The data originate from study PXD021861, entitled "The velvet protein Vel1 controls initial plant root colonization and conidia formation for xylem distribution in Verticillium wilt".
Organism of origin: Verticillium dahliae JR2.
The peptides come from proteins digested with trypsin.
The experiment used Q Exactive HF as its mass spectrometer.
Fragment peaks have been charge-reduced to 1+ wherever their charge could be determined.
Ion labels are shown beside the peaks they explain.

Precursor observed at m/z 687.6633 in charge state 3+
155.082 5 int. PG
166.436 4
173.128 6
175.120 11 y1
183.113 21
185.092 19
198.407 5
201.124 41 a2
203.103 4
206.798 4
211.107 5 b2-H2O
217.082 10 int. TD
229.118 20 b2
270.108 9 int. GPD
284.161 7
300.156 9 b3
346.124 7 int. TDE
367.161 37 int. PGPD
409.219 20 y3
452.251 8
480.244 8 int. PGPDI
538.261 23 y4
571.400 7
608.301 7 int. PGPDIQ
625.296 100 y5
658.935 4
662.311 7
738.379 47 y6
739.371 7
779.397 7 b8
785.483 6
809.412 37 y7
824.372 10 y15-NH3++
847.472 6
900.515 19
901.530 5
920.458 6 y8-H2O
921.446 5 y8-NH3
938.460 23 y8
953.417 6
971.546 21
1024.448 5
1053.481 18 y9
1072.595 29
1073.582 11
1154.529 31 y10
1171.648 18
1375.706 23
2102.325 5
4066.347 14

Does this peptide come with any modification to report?
None.

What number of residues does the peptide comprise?
19 residues.

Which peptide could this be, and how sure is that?
EVAPGPDIQTDEALSEYAR
Probability: 0.99